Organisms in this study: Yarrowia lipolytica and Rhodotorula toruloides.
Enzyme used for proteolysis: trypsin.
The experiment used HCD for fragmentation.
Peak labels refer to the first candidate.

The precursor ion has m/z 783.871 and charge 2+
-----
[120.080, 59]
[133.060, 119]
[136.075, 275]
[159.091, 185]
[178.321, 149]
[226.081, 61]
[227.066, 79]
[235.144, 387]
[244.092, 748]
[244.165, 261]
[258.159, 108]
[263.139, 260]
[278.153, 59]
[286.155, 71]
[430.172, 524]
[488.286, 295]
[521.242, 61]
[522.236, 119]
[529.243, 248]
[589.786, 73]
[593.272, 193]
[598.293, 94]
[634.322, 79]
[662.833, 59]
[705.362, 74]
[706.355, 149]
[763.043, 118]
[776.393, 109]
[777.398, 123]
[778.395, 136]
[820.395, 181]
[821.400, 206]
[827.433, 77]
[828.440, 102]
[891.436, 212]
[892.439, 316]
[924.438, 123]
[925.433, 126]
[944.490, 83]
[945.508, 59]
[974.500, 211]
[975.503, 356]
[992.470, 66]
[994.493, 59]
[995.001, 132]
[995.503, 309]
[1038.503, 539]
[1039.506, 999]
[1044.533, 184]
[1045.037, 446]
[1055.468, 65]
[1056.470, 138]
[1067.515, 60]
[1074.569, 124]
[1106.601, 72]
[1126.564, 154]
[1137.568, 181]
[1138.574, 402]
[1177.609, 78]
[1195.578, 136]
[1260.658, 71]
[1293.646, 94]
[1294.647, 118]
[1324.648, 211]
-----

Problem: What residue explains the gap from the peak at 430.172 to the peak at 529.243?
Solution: The distance between the peaks is 99.071, which fits the residue mass of valine (V), 99.068.

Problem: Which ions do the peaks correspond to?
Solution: 522.236 (y4), 593.272 (y5 +A), 706.355 (y6 +I), 820.395 (y7 +N), 891.436 (y8 +A), 1038.503 (y9 +F), 1137.568 (y10 +V), 244.092 (b2 +DQ), 430.172 (b3 +W), 529.243 (b4 +V), 827.433 (y8-64), 974.500 (y9-64), 226.081 (b2-18), 227.066 (b2-17), 120.080 (Imm-F), 159.091 (Imm-W)

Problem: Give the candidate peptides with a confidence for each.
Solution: DQWVFANIAEM[Oxidation]AR (0.99)
Looks chimeric with: LGNLLHSDDTQVMM[Oxidation]AALNEMK, charge 3, m/z 783.04; its peaks: 278.153 (y2), 521.242 (y4), 634.322 (y5), 705.362 (y6), 776.393 (y7), 1293.646 (b12)